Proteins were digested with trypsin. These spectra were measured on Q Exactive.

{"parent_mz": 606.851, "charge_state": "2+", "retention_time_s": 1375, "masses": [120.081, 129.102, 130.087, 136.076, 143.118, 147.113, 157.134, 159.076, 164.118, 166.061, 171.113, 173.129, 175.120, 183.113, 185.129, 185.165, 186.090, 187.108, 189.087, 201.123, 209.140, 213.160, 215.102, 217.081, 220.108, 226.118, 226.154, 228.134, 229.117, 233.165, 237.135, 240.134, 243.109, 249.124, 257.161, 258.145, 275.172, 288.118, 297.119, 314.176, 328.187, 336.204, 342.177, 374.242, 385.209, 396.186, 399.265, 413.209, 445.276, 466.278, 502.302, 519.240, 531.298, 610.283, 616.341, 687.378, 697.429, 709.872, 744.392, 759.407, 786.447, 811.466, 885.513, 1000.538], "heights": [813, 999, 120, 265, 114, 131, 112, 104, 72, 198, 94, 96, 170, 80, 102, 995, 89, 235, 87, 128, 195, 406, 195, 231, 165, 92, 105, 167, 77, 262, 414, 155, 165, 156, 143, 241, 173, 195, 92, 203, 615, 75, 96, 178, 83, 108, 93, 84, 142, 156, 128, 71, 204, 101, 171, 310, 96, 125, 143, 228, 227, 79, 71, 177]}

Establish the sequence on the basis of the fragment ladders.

A neutral mass of 1211.687 Da follows from the precursor at m/z 606.851 with charge 2+.

y series, read from the C-terminus, starting from water plus a proton (19.018):
y1 147.113: +128.095 = K
y2 275.172: +128.059 = Q
y3 374.242: +99.070 = V
y4 445.276: +71.034 = A
y5 502.302: +57.026 = G
y6 616.341: +114.039 = N
y7 687.378: +71.037 = A
y8 786.447: +99.069 = V
y9 885.513: +99.066 = V
y10 1000.538: +115.025 = D
Step from the final y ion to the whole peptide (MH+): 212.16 = a gap that could be L/I + V

b ladder from the N-terminus, baseline proton = 1.007:
b2 213.160: +212.153 = a gap that could be L/I + V
b3 328.187: +115.027 = D

Sequence with mass gaps: [212.153 Da]DVVANGAVQK.

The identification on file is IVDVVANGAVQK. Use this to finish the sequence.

Gap 212.153 -> IV (212.152)
The whole peptide comes to 1211.687 Da, against 1211.687 measured.

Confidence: 99%
Identified fragments:
ion	m/z
y1-H2O	129.102
y1-NH3	130.087
y1	147.113
a2	185.165
b2	213.160
GAV internal	228.134
ANG internal	243.109
y2-H2O	257.161
y2-NH3	258.145
y2	275.172
b3	328.187
VANG internal	342.177
y3	374.242
DVVA internal	385.209
y4	445.276
y5	502.302
y6	616.341
y7	687.378
y8	786.447
y9	885.513
y10	1000.538